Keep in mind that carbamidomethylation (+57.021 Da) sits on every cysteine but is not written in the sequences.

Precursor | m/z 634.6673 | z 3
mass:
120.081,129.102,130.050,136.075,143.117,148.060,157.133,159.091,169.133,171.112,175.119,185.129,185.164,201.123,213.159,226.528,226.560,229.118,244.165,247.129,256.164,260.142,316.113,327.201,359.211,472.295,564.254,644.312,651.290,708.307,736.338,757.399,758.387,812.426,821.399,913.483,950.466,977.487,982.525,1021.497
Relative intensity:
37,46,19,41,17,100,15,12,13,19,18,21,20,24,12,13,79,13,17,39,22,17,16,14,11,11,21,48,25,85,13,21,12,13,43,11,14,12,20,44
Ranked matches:
1. LAAAVSNAGGLGVIGSGAM[Oxidation]NR [0.99]
Mods: oxidation on M19; Formula: C78H136N26O27S; Monoisotopic mass: 1900.9789 Da; Precursor error: +0.6 ppm; Cleavages seen: 11 of 20; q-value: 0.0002; Taxon: Fervidobacterium pennivorans
Matched peaks: y1 at 175.119 | y5 at 564.254 | y6 at 651.290 | y7 at 708.307 | y8 at 821.399 | y10 at 977.487 | b2 at 185.129 | b3 at 256.164 | b4 at 327.201 | b10 at 812.426 | b12 at 982.525 | y7-CH4SO at 644.312 | y8-CH4SO at 757.399 | y10-CH4SO at 913.483 | a2 at 157.133

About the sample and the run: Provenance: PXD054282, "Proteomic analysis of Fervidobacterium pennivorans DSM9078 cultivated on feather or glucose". Species: Fervidobacterium pennivorans DSM 9078. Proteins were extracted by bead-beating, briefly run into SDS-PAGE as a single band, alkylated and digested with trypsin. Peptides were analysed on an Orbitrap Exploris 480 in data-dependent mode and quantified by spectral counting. Conditions of this sample: strain: DSM 9078; genome: CP003260. Digest: trypsin. Acquisition instrument: Orbitrap Exploris 480.